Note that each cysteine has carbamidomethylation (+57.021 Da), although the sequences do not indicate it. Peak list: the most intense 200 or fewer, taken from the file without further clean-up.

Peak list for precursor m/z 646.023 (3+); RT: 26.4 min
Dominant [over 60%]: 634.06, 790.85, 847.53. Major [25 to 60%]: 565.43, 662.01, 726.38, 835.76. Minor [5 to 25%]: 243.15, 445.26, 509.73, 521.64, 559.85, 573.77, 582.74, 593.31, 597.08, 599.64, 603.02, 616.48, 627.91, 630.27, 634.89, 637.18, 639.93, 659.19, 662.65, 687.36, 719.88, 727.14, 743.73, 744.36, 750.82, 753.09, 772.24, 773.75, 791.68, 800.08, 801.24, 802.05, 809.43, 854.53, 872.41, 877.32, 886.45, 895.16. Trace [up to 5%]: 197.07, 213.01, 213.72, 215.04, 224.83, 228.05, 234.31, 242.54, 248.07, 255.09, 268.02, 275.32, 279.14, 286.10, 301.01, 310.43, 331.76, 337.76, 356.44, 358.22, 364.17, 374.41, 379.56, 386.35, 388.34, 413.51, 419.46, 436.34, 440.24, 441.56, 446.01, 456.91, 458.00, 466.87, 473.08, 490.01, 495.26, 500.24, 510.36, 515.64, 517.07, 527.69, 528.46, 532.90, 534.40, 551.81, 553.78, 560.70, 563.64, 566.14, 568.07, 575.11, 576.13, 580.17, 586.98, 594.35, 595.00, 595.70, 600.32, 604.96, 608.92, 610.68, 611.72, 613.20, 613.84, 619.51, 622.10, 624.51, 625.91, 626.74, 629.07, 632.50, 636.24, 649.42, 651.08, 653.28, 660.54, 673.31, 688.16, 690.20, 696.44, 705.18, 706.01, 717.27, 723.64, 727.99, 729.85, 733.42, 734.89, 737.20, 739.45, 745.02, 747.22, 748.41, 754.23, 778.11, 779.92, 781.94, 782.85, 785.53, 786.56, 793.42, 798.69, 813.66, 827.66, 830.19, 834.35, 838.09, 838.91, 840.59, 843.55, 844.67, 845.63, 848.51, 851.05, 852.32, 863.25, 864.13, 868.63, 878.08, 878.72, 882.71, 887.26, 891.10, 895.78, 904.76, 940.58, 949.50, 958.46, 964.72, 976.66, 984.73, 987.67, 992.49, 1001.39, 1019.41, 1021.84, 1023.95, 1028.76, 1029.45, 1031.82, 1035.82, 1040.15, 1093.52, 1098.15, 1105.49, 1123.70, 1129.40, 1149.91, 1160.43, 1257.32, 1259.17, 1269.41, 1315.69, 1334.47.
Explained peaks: y(9)+ (1029.45) | y(10)++ (593.31) | y(11)++ (662.01) | y(12)++ (726.38) | y(13)++ (790.85) | y(14)++ (847.53) | y(14)+++ (565.43) | y(15)+++ (603.02) | b(2)+ (243.15) | b(11)++ (696.44) | b(12)++ (753.09) | b(13)++ (809.43) | b(9)-H2O++ (573.77) | b(10)-H2O++ (630.27) | b(11)-H2O++ (687.36) | b(15)-H2O++ (886.45) | b(12)-NH3++ or b(12)-H2O++ (744.36) | y(15)-H2O++ or b(15)++ (895.16)
Candidate: EIIEEHREQLNLIATK
Match probability: 0.99
Modifications: none
Molecular formula: C84H142N24O28
Monoisotopic mass: 1935.0425 Da
Neutral mass: 1935.047 Da
Residues whose order the peaks leave open: E8-N11, A14-K16

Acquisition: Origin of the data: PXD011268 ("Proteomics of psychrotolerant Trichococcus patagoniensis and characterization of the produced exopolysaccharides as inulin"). Sample origin: Trichococcus patagoniensis. Digestion enzyme: trypsin. Measured on LTQ Orbitrap (CID). Low-resolution MS/MS; allow 0.5 m/z on fragment masses.